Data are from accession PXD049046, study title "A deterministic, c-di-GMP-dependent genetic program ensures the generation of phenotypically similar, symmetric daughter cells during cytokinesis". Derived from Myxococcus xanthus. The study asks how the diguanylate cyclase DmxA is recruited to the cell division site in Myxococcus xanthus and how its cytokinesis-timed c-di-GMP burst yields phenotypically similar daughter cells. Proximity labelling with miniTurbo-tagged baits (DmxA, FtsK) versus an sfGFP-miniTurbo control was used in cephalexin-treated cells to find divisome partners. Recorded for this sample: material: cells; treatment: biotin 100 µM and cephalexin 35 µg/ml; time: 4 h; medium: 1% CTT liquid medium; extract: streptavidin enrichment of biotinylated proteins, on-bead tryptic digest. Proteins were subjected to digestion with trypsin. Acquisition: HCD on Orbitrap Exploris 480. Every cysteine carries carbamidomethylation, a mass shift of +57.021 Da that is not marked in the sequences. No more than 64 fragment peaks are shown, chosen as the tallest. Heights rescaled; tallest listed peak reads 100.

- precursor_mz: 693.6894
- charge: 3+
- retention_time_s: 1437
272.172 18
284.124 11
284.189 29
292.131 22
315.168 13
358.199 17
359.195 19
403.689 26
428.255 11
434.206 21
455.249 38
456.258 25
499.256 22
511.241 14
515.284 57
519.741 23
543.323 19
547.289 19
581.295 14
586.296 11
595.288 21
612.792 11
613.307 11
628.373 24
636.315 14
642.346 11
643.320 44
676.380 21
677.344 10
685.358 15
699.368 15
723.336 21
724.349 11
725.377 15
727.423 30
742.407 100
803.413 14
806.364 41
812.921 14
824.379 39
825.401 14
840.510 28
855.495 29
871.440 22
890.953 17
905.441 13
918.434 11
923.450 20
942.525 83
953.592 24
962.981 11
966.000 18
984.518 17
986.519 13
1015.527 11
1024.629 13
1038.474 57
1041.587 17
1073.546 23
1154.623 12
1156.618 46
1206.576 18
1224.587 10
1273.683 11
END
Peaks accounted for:
742.407,y7+
942.525,y9+
515.284,y5+
1038.474,b9+
1156.618,y11+
806.364,b7-H2O+
824.379,b7+
855.495,y8+
403.689,b7-H2O++
628.373,y6+
519.741,b9++
723.336,b6+
923.450,b8+
359.195,y3+
1206.576,b11-H2O+
1041.587,y10+
725.377,y7-NH3+
905.441,b8-H2O+
315.168,internal SIN
612.792,b11++
428.255,y8++
1224.587,b11+
Proposed peptides:
- STKYDQTVDVSINLGVDPK, probability 99%
Modified residues: none | Chemical formula: C90H147N23O33 | Theoretical neutral mass: 2078.0532 Da | Precursor error: -3.3 ppm | Backbone bonds with an ion: 10 of 18 | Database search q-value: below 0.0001 | Protein: Large ribosomal subunit protein uL1 (rplA, Q1D7U6) | Protein positions: 38-56